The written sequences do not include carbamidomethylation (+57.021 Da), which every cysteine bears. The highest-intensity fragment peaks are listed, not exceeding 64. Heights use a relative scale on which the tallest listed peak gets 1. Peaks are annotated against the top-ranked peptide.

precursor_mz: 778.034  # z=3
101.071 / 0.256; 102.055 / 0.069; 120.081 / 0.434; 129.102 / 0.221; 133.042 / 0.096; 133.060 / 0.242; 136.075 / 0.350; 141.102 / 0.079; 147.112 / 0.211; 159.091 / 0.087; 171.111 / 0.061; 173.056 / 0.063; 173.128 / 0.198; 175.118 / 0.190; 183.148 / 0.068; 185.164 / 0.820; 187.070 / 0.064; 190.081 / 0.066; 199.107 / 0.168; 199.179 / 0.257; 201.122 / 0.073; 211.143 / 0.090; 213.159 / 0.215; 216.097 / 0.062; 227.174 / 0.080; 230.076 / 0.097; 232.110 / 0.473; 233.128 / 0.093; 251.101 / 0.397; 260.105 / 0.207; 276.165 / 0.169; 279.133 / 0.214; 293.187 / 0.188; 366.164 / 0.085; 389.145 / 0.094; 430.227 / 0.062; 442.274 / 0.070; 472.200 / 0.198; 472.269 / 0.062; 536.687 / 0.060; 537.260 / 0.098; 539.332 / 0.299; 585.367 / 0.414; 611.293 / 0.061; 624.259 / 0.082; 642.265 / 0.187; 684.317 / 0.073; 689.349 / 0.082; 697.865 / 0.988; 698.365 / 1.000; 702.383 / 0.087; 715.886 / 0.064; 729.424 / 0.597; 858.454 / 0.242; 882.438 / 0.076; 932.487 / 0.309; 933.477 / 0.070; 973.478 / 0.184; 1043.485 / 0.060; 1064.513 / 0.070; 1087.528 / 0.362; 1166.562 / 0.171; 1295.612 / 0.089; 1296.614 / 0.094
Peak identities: y13²⁺ M+1 (698.365), y13²⁺ (697.865), y7 (729.424), y5 (585.367), a2 (251.101), y10 (1087.528), Y immonium (136.075), y8 (858.454), internal-INDE (472.200), y1 (175.118), y5²⁺ (293.187), y9 (973.478), y2 (276.165), internal-PPIND (537.260), y13-NH3²⁺ (689.349), E immonium (102.055)
Rank 1: DYPTSGESTPPINDEGSPLVTR (90%)
PTMs: none | Elemental formula: C99H154N26O39 | Share of listed intensity explained: 43% | Bond coverage: 8 of 21 | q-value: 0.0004 | Protein's organism: Dictyostelium discoideum | Residues whose order the peaks leave open: D1-T9, P10-I12, G16-S17, P18-V20

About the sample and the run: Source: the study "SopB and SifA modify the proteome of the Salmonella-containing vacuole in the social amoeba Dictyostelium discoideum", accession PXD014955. Organisms in this study: Dictyostelium discoideum and Salmonella enterica subsp. enterica serovar Typhimurium str. 14028S. The sample: fraction: gel slice 3. The proteins were cleaved with trypsin. For these measurements the instrument was Q Exactive and fragmentation was done by HCD.